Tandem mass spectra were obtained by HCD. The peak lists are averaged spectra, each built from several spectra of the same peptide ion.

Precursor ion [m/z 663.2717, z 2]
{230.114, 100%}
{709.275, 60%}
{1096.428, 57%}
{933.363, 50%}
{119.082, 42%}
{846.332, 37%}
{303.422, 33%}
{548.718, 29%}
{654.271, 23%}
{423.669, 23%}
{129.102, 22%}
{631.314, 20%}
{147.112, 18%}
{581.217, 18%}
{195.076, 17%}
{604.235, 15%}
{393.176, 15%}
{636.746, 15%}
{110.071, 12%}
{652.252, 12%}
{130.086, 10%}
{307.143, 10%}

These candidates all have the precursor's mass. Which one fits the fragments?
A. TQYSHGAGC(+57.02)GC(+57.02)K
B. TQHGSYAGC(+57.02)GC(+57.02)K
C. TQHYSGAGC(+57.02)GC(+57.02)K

Final answer: A, TQYSHGAGC(+57.02)GC(+57.02)K. In terms of matched b and y ions, the counts are 12 for A, 7 for B and 8 for C.

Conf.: 0.99
Fragment assignments:
  230.11 b2
  709.28 y7
  1096.43 y10
  933.36 y9
  846.33 y8
  548.72 y10^2
  654.27 parent-18^2
  423.67 y8^2
  129.10 y1-18
  147.11 y1
  581.22 y5
  604.24 y11-17^2
  393.18 b3
  110.07 Imm-H
  652.25 y6
  130.09 y1-17
  307.14 y2